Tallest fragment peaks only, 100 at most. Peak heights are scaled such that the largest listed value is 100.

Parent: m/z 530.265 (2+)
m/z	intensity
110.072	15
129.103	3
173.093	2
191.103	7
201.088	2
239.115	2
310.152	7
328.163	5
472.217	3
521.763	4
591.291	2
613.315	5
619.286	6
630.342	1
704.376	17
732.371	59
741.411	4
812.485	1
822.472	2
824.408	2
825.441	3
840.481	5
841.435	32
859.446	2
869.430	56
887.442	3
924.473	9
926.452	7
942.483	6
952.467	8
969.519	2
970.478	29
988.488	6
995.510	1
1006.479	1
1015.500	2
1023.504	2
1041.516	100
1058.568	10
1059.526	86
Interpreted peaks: 191.103 -> y_2 | 328.163 -> y_3 | 859.446 -> y_7 | 988.488 -> y_8 | 201.088 -> b_2 | 472.217 -> b_4 | 619.286 -> b_5 | 732.371 -> b_6 | 869.430 -> b_7 | 970.478 -> b_8 | 310.152 -> y_3-H2O | 841.435 -> y_7-H2O | 952.467 -> b_8-H2O | 173.093 -> a_2 | 591.291 -> a_5 | 704.376 -> a_6 | 942.483 -> a_8 | 1059.526 -> parent | 239.115 -> HT internal | 110.072 -> H immonium
Best match: AERDFIHTA, 99%
PTMs: none | Formula: C46H70N14O15 | Matched intensity: 68% | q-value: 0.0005 | Species: Homo sapiens | Measured neutral mass: 1058.515 Da
Likely co-fragmented peptide: REMPVKVEA (2+), giving 613.315 -> b_5 | 741.411 -> b_6 | 840.481 -> b_7 | 969.519 -> b_8

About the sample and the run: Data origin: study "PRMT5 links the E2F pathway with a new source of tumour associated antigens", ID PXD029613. The sample was taken from Homo sapiens. The sample: strain: HCT116; material: colon cancer cells. The analysis was done without digesting the sample with a protease. Measured on Orbitrap Fusion Lumos.